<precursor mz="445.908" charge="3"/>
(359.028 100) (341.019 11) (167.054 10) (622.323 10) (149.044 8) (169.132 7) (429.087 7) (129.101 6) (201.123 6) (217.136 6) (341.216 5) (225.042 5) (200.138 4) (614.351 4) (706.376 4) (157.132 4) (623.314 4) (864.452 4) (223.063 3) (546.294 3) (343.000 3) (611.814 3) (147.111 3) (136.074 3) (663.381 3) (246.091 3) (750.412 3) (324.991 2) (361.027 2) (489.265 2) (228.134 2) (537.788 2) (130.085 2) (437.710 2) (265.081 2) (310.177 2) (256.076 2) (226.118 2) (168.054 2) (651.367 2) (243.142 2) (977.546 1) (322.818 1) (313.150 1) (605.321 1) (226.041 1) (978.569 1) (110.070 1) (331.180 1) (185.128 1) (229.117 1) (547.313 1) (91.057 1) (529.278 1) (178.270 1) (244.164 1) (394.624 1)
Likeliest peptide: IMNLNKPSQYK
Reliability: very strong
Mods: none
Molecular formula: C59H98N16O17S
Bonds covered: 8 of 10
Order not fixed by the main ion series: P7-Q9
Annotated peaks:
mz,ion
129.101,y(1)-H2O
130.085,y(1)-NH3
136.074,imm Y
147.111,y(1)
217.136,a(2)
310.177,y(2)
331.180,a(3)
489.265,y(8)(2+)
537.788,y(9)-NH3(2+)
546.294,y(9)(2+)
611.814,y(10)(2+)
622.323,y(5)
750.412,y(6)
864.452,y(7)
977.546,y(8)

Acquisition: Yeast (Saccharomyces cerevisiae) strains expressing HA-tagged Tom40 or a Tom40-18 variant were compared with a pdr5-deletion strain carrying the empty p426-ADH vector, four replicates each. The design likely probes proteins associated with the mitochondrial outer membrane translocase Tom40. Recorded for this sample: organism: Saccharomyces cerevisiae. Protein cleavage by trypsin. Fragmentation method: HCD.